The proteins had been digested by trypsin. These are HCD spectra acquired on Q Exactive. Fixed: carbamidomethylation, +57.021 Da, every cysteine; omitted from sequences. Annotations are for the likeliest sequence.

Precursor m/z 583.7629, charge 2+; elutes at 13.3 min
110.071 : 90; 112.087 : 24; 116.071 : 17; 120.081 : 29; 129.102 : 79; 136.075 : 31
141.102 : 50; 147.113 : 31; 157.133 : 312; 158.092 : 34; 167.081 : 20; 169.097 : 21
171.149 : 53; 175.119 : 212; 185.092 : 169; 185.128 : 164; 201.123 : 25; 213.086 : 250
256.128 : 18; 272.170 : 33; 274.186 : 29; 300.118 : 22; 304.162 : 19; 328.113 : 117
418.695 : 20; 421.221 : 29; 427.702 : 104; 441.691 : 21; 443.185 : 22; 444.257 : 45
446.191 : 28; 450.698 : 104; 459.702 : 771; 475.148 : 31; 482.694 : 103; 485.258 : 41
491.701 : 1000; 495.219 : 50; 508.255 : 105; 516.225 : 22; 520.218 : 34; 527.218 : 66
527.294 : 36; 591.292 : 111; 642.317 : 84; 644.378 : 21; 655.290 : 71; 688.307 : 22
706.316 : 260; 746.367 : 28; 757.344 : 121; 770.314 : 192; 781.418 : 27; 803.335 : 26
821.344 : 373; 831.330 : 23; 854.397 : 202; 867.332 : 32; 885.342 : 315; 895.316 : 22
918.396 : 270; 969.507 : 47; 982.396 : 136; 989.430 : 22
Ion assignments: 112.087 is imm. R-NH3 | 141.102 is int. AP-CO | 157.133 is a2 | 158.092 is y1-NH3 | 169.097 is int. AP | 175.119 is y1 | 185.092 is int. PD-CO | 185.128 is b2 | 213.086 is int. PD | 274.186 is y2 | 328.113 is int. PDD | 421.221 is y3 | 444.257 is y4-CH4SO | 459.702 is y8-CH4SO^2 | 475.148 is int. PDDM[Oxidation] | 482.694 is y8-H2O^2 | 491.701 is y8^2 | 495.219 is y9-CH4SO^2 | 508.255 is y4 | 527.218 is y9^2 | 591.292 is y5-CH4SO | 655.290 is y5 | 706.316 is y6-CH4SO | 770.314 is y6 | 821.344 is y7-CH4SO | 867.332 is y7-H2O | 885.342 is y7 | 918.396 is y8-CH4SO | 982.396 is y8 | 989.430 is y9-CH4SO
Likeliest peptide: IAPDDM[Oxidation]SM[Oxidation]VR
ID confidence: 99%
Mods: oxidation on M6 and oxidation on M8 | Chemical formula: C46H79N13O18S2 | Calculated monoisotopic mass: 1165.5107 Da | Backbone bonds with an ion: 9 of 9 | Neutral mass: 1165.511 Da | Order not shown by the fragments: none